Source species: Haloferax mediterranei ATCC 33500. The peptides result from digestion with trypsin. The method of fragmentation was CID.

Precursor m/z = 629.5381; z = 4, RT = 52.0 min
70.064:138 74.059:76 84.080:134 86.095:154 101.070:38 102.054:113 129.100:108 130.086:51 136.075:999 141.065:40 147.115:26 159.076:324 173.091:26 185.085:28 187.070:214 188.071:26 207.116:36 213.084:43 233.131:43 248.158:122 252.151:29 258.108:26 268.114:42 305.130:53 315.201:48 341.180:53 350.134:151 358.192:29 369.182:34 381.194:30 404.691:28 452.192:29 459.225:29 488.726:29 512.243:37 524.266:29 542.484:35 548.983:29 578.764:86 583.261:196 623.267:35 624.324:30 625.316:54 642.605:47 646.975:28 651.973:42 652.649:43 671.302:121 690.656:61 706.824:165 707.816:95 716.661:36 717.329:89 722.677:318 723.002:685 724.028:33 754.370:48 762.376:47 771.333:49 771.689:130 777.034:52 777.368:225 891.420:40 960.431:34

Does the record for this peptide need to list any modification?
Modifications to report: none.

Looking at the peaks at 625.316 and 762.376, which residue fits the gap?
The step is 137.060; histidine (H) has residue mass 137.059 and matches it.

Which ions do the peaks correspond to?
immonium Y at 136.075 | a2 at 159.076 | y19+++ at 722.677 | b2 at 187.070 | y12++ at 706.824 | immonium L/I at 86.095 | b3 at 350.134 | immonium P at 70.064 | immonium K-NH3 at 84.080 | y2 at 248.158 | y11++ at 671.302 | immonium E at 102.054 | b11-H2O++ at 578.764 | y1++ at 74.059 | y5 at 625.316 | int PDK at 341.180 | y20+++ at 777.034 | y1-NH3 at 130.086 | y13++ at 771.333 | y6 at 762.376 | y17+++ at 651.973 | y7 at 891.420 | int PDKGN at 512.243 | y4 at 524.266 | int EAG at 258.108 | y1 at 147.115

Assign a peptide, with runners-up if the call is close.
DAYPDKGNLEAGETYEHTFETK
Posterior probability: 99%

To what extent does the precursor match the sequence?
Against the calculated m/z of 629.5369, the error is +1.8 ppm.

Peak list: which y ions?
y1, y2, y4, y5, y6, y7, y11, y12, y13, y17, y19 and y20.